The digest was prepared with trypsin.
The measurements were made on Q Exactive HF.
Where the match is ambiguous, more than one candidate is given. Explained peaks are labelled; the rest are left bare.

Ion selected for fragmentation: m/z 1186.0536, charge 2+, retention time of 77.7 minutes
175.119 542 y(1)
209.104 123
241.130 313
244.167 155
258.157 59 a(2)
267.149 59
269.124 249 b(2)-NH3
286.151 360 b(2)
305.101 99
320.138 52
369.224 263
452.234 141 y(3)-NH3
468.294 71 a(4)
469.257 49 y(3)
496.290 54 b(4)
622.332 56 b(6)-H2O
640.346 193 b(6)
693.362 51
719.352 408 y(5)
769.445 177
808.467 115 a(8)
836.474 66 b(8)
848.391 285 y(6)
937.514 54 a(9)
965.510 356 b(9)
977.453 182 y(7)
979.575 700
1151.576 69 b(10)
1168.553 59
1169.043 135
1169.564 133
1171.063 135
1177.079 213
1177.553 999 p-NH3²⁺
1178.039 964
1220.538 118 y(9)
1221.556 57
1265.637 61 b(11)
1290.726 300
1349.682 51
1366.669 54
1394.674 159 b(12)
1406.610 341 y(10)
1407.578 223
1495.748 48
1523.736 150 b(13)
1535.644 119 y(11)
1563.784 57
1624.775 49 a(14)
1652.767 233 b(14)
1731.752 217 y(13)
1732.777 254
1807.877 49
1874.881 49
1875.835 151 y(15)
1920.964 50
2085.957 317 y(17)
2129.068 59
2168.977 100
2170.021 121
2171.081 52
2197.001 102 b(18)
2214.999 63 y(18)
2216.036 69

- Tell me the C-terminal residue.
  The residue is arginine (R).

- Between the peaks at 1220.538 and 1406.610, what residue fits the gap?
  Taking the difference yields 186.072, in agreement with tryptophan (W), residue mass 186.079.

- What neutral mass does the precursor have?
  M = (m/z − 1.00728) × 2 = 2370.093 Da.

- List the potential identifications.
  REPLGSPVEWNEEESYFFR (99%)

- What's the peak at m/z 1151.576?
  At m/z 1151.576 the ion is b(10), which denotes the first 10 residues (REPLGSPVEW), charge 1+.

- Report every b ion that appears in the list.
  b2, b4, b6, b8, b9, b10, b11, b12, b13, b14 and b18.

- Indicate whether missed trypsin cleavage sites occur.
  The count is 1, after R1.